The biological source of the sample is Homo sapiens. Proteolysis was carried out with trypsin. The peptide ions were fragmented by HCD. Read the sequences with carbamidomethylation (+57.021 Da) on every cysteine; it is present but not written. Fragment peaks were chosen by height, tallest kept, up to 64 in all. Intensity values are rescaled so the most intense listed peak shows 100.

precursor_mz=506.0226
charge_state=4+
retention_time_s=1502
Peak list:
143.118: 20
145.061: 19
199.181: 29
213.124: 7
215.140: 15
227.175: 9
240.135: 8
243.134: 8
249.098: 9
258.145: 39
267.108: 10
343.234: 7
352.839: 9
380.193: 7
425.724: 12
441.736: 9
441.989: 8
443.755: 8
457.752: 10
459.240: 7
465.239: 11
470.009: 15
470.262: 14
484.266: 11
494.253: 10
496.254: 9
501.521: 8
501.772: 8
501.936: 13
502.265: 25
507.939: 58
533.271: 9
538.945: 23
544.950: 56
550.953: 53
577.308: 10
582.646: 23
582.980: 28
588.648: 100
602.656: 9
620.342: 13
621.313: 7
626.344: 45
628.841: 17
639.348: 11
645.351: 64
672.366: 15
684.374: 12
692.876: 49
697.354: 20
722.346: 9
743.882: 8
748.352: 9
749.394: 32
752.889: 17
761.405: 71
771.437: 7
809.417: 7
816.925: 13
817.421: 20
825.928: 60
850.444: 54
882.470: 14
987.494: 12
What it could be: {"SGLIEHQRIHTGERPYK": "99%"}
Modifications: none
Theoretical neutral mass: 2020.0603 Da
Mass error: +0.5 ppm
Matched intensity: 70%
Protein match: Zinc finger protein with KRAB and SCAN domains 8 (ZKSCAN8, Q15776)
Position in protein: 503-519
Species: Homo sapiens
Precursor neutral mass: 2020.061 Da
Explained peaks: b(2) (145.061); internal LI-CO (199.181); internal IE-CO (215.140); internal LI (227.175); b(3)-H2O (240.135); internal IE (243.134); internal EH-H2O (249.098); b(3) (258.145); internal EH (267.108); internal IEH (380.193); y(7)++ (425.724); y(14)++++ (441.736); y(14)++++ isotope (441.989); y(15)++++ (470.009); y(15)++++ isotope (470.262); y(16)++++ (484.266); y(8)++ (494.253); parent-H2O++++ (501.521); parent-H2O++++ isotope (501.772); y(12)+++ (507.939); y(13)+++ (550.953); y(14)+++ (588.648); y(15)+++ (626.344); y(10)++ (628.841); y(16)+++ (645.351); y(11)++ (692.876); y(6) (749.394); y(12)-NH3++ (752.889); y(12)++ (761.405); y(13)-H2O++ (816.925); y(13)-NH3++ (817.421); y(13)++ (825.928); y(7) (850.444); y(14)++ (882.470); y(8) (987.494)